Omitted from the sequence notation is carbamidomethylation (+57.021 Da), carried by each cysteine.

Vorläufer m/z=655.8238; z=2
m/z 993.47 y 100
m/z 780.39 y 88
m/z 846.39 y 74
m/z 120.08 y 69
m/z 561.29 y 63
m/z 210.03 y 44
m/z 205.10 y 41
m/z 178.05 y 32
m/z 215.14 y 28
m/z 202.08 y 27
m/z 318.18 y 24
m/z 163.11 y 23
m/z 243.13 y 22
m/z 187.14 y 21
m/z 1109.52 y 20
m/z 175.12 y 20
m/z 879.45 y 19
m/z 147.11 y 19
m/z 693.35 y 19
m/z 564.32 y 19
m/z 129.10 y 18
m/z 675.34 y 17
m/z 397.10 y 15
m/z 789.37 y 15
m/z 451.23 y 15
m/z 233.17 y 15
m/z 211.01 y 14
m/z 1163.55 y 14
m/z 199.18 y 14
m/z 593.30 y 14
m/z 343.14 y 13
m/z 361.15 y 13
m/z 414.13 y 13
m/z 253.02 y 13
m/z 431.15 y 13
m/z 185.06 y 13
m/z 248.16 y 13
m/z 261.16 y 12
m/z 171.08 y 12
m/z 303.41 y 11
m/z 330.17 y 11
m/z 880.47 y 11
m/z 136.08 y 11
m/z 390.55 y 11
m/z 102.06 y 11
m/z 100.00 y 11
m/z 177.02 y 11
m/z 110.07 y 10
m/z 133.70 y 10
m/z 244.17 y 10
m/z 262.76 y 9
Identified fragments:
102.06	Imm-E
120.08	Imm-F
129.10	y1-H2O
147.11	y1
205.10	b2
248.16	y2
318.18	b3
561.29	y5
675.34	y6
789.37	y7
846.39	y8
993.47	y9
1163.55	y11
Best match: FGIFGNNPSETK - 0.99
Modifications: none | Chemical formula: C59H87N15O19 | Matched intensity: 41% | Bond coverage: 9 of 11 | Residues the ladder does not order: P8-E10

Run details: Digestion: trypsin. MS/MS on Q Exactive, fragmentation by HCD.